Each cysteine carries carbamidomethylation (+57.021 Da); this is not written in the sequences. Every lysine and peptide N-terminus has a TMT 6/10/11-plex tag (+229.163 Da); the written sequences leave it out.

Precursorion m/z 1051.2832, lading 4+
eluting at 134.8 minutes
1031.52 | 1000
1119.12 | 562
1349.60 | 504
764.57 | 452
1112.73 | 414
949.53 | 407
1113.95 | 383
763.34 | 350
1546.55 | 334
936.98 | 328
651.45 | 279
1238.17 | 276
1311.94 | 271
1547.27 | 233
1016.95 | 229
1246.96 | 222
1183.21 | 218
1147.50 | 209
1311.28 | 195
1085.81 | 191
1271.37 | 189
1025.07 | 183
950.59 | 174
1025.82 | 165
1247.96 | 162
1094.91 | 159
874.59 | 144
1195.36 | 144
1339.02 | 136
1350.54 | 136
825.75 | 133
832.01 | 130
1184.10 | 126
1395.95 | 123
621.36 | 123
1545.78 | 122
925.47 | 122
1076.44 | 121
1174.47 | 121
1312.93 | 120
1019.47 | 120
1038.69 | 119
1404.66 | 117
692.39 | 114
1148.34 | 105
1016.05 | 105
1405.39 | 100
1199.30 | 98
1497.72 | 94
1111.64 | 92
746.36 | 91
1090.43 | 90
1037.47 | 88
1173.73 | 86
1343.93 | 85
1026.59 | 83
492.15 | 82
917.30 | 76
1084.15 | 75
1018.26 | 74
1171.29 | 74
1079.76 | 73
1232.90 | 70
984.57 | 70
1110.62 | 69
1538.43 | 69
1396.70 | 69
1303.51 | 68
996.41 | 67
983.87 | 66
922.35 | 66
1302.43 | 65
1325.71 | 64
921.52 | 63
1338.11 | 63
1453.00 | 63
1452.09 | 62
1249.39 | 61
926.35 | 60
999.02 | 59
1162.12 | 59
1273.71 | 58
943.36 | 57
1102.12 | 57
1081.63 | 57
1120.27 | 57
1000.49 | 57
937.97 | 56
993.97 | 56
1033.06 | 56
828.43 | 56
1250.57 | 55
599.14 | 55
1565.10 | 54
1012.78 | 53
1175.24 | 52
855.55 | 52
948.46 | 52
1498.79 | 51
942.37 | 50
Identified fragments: 828.43 y8+, 925.47 y9+, 1081.63 y10+, 651.45 y12++, 764.57 y14++, 1016.95 y16++, 1090.43 y17++, 1246.96 y20++, 874.59 y21+++, 1404.66 y22++, 1497.72 y23++, 1545.78 y24++, 1147.50 y26+++, 492.15 b2+, 621.36 b3+, 692.39 b4+, 763.34 b5+, 949.53 b6+, 1112.73 b7+, 1311.28 y21++ or b29+++, 926.35 y9+ iso1, 950.59 b6+ iso1
Candidate peptides:
1. YVEAAWYPWWEQQGFFKPEYGRPNVSAANPR	99%
Mods: only the fixed ones | Formula: C194[13C]8H279N47[15N]2O50 | Calculated monoisotopic mass: 4201.1004 Da | Precursor error: +0.8 ppm | Backbone bonds with an ion: 17 of 30 | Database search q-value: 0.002 | From protein: Valine--tRNA ligase (VARS1, P26640) | Location: 304-334 | Measured neutral mass: 4201.104 Da | Residues the ladder does not order: Y1-V2, Q12-G14, F16-K17, P18-E19, Y20-G21, N24-R31

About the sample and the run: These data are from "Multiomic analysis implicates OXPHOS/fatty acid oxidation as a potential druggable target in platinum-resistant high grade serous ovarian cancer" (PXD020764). Sample: Homo sapiens. Sample details: material: cells; health: high grade serous ovarian cancer; extract: acetyl-lysine peptide enrichment (acetylome); multiplexed conditions: cell line pairs (platinum-sensitive and resistant), carboplatin 8 h, 24 h or vehicle, plus bridge channel. Digestion protease: trypsin. Acquired on Orbitrap Fusion with CID. Fragments were measured at unit resolution, so match them within 0.5 m/z.